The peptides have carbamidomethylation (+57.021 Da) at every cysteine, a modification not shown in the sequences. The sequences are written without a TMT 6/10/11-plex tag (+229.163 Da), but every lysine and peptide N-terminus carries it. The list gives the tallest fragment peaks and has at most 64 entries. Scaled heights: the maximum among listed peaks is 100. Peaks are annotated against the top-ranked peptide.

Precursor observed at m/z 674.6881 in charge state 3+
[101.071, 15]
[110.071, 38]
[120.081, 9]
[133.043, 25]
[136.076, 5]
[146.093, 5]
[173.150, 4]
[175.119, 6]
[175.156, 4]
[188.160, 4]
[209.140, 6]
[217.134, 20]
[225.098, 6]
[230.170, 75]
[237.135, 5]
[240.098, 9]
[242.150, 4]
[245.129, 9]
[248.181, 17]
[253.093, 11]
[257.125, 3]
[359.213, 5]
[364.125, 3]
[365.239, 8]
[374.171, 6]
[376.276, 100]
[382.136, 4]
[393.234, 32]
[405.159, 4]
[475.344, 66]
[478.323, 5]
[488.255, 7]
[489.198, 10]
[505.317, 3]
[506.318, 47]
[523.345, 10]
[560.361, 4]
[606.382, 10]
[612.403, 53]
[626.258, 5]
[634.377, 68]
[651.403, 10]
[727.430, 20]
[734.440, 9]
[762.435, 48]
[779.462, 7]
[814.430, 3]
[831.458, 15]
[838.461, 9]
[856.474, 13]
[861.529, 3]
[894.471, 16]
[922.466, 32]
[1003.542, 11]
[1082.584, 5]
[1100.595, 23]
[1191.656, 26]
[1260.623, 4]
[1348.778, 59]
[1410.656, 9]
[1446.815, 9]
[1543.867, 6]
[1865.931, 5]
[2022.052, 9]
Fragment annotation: 376.276 -> y(1) +K, 475.344 -> y(2) +V, 612.403 -> y(3) +H, 727.430 -> y(4) +D, 856.474 -> y(5) +E, 1003.542 -> y(6) +F, 1100.595 -> y(7) +P, 1260.623 -> y(8) +C, 393.234 -> b(1) +Y, 506.318 -> b(2) +L, 634.377 -> b(3) +Q, 762.435 -> b(4) +Q, 922.466 -> b(5) +C, 1410.656 -> b(9), 838.461 -> y(5)-H2O, 1082.584 -> y(7)-H2O, 365.239 -> a(1), 478.323 -> a(2), 606.382 -> a(3), 734.440 -> a(4), 894.471 -> a(5), 2022.052 -> precursor, 209.140 -> internal HV-CO, 217.134 -> internal PF-CO, 225.098 -> internal DH-CO, 237.135 -> internal HV, 242.150 -> internal LQ, 245.129 -> internal PF, 253.093 -> internal DH, 257.125 -> internal QQ, 364.125 -> internal EDH-H2O, 374.171 -> internal PFE, 382.136 -> internal EDH, 405.159 -> internal CPF, 489.198 -> internal PFED, 626.258 -> internal PFEDH, 101.071 -> immonium Q, 110.071 -> immonium H, 120.081 -> immonium F, 133.043 -> immonium C(cam), 136.076 -> immonium Y, 230.170 -> whole tag
Peptide: YLQQCPFEDHVK
Chance of being right: 99%
Alternatives: none in contention
Mods: only the fixed ones; Molecular formula: C86[13C]8H142N20[15N]2O25S; Monoisotopic mass: 2021.0446 Da; Error: -1.1 ppm; Protein: Albumin (ALB, P02768); Termini: one end was not made by the enzyme; Residues the ladder does not order: none

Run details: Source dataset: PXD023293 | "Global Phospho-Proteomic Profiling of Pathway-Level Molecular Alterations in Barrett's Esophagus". In terms of species, the sample is from Homo sapiens. The sample: material: esophageal biopsy; multiplexed: Barrett's esophagus, paired adjacent normal and non-Barrett's control biopsies. The protein sample was treated with trypsin for digestion. Recorded on Q Exactive HF-X. Processing: isotope clusters collapsed and converted to charge 1; other peaks left as measured.